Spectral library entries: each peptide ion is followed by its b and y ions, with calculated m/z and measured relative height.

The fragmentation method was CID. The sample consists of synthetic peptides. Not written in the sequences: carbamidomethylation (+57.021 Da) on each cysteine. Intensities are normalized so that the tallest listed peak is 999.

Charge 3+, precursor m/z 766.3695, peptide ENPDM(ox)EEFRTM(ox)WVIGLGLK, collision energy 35
244.09	52	b(2)
244.17	52	y(5)^2
260.20	12	y(2)
317.22	39	y(3)
341.15	25	b(3)
350.24	18	y(7)^2
430.30	43	y(4)
443.28	52	y(8)^2
456.17	26	b(4)
487.32	98	y(5)
567.32	72	y(10)^2
600.41	181	y(6)
603.21	100	b(5)
633.26	101	b(10)^2
645.37	257	y(11)^2
699.48	223	y(7)
706.78	106	b(11)^2
718.91	290	y(12)^2
732.25	158	b(6)
783.43	234	y(13)^2
799.82	69	b(12)^2
847.95	332	y(14)^2
849.35	137	b(13)^2
885.56	203	y(8)
905.89	114	b(14)^2
921.47	192	y(15)^2
978.98	233	y(16)^2
1008.36	68	b(8)
1019.46	76	b(17)^2
1027.51	999	y(17)^2
1032.59	84	y(9)
1076.00	67	b(18)^2
1084.53	147	y(18)^2
1133.64	55	y(10)
1164.46	10	b(9)
1265.51	13	b(10)
1289.74	7	y(11)
1565.85	1	y(13)

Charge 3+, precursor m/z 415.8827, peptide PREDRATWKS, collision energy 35
127.58	1	b(2)^2
234.14	16	y(2)
249.62	5	b(4)^2
254.16	31	b(2)
296.66	2	y(5)^2
327.67	96	b(5)^2
363.19	23	b(6)^2
374.71	104	y(6)^2
383.20	165	b(3)
420.22	12	y(3)
432.22	189	y(7)^2
496.74	18	y(8)^2
498.23	340	b(4)
506.75	999	b(8)^2
521.27	31	y(4)
570.80	687	b(9)^2
574.79	106	y(9)^2
592.31	10	y(5)
654.33	3	b(5)
725.37	2	b(6)
748.41	1	y(6)
826.42	4	b(7)
863.44	1	y(7)
1012.50	1	b(8)

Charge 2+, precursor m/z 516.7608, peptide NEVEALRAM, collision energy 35
150.06	21	y(1)
221.10	138	y(2)
244.09	444	b(2)
281.16	2	y(5)^2
343.16	574	b(3)
377.20	411	y(3)
395.22	46	y(7)^2
406.72	102	b(7)^2
442.24	194	b(8)^2
459.74	68	y(8)^2
472.20	178	b(4)
490.28	239	y(4)
543.24	100	b(5)
561.32	360	y(5)
656.33	171	b(6)
690.36	999	y(6)
789.43	860	y(7)
812.43	291	b(7)
883.46	152	b(8)
918.47	10	y(8)

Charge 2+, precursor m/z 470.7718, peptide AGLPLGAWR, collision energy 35
175.12	8	y(1)
242.15	125	b(3)
245.13	1	y(4)^2
301.67	1	y(5)^2
339.20	14	b(4)
350.20	999	y(6)^2
361.20	52	y(2)
406.74	84	y(7)^2
432.24	20	y(3)
435.25	3	y(8)^2
452.29	79	b(5)
489.26	102	y(4)
509.31	18	b(6)
580.35	49	b(7)
602.34	23	y(5)
699.39	540	y(6)
766.42	15	b(8)
812.48	5	y(7)
869.50	1	y(8)

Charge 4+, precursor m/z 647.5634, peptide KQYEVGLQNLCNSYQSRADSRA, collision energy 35
225.79	15	y(6)^3
246.16	19	y(2)
254.80	2	y(7)^3
257.16	6	b(2)
260.13	1	y(5)^2
275.14	4	b(4)^2
297.49	2	y(8)^3
333.19	50	y(3)
338.18	10	y(6)^2
351.84	4	y(9)^3
353.18	25	b(6)^2
381.70	21	y(7)^2
409.72	56	b(7)^2
420.22	7	b(3)
445.73	18	y(8)^2
448.22	4	y(4)
472.21	87	y(12)^3
473.75	57	b(8)^2
509.90	56	y(13)^3
519.25	17	y(5)
527.26	61	y(9)^2
530.77	127	b(9)^2
547.92	87	y(14)^3
549.27	66	b(4)
570.77	76	y(10)^2
587.32	369	b(10)^2
590.60	196	y(15)^3
627.79	316	y(11)^2
628.30	316	y(16)^3
648.34	1	b(5)
667.33	51	b(11)^2
675.35	10	y(6)
690.33	41	b(17)^3
705.36	114	b(6)
707.81	999	y(12)^2
714.01	12	b(18)^3
723.34	11	y(19)^3
724.35	33	b(12)^2
752.36	35	b(19)^3
762.39	21	y(7)
764.35	189	y(13)^2
767.87	34	b(13)^2
777.70	43	y(20)^3
781.37	7	b(20)^3
818.44	138	b(7)
820.38	27	y(21)^3
821.37	374	y(14)^2
833.40	26	b(21)^3
849.40	30	b(14)^2
885.40	90	y(15)^2
890.44	24	y(8)
913.43	23	b(15)^2
941.94	5	y(16)^2
946.50	49	b(8)
970.46	7	y(17)^2
1035.00	2	b(17)^2
1060.54	18	b(9)
1070.52	3	b(18)^2
1084.51	1	y(19)^2
1140.54	2	y(10)
1173.63	10	b(10)
1254.58	2	y(11)